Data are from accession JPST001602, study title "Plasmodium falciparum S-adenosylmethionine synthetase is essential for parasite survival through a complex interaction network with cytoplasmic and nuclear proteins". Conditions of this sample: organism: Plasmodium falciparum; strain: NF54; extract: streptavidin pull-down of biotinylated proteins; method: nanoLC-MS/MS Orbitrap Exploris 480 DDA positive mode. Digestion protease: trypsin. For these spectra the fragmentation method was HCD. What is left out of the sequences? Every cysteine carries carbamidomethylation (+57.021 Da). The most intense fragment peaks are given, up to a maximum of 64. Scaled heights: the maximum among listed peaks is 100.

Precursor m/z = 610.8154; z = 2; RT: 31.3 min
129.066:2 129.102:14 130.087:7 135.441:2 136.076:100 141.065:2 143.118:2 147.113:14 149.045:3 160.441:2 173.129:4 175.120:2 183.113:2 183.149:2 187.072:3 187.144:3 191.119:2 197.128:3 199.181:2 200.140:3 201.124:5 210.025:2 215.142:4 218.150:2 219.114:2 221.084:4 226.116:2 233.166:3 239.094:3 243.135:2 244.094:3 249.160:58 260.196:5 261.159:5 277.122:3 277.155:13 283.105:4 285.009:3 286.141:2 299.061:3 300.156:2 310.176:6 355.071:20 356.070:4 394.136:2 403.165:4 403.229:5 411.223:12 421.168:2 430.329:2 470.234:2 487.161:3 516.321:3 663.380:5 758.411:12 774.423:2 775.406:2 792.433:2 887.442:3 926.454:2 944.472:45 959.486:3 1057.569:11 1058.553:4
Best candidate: YLGEFSITYK
Est. probability: 0.99
Mods: none
Molecular formula: C59H85N11O17
Share of listed intensity explained: 65%
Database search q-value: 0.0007
Measured neutral mass: 1219.616 Da
Peptide ends: one end was not made by the enzyme
Order taken from the database: Y1-L2, F5-I7
Explained peaks:
m/z 147.113: y1
m/z 310.176: y2
m/z 411.223: y3
m/z 758.411: y6
m/z 887.442: y7
m/z 944.472: y8
m/z 277.155: b2
m/z 129.102: y1-H2O
m/z 130.087: y1-NH3
m/z 926.454: y8-H2O
m/z 249.160: a2
m/z 173.129: int SI-CO
m/z 183.113: int SI-H2O
m/z 187.072: int GE
m/z 201.124: int SI
m/z 300.156: int LGE
m/z 136.076: immonium Y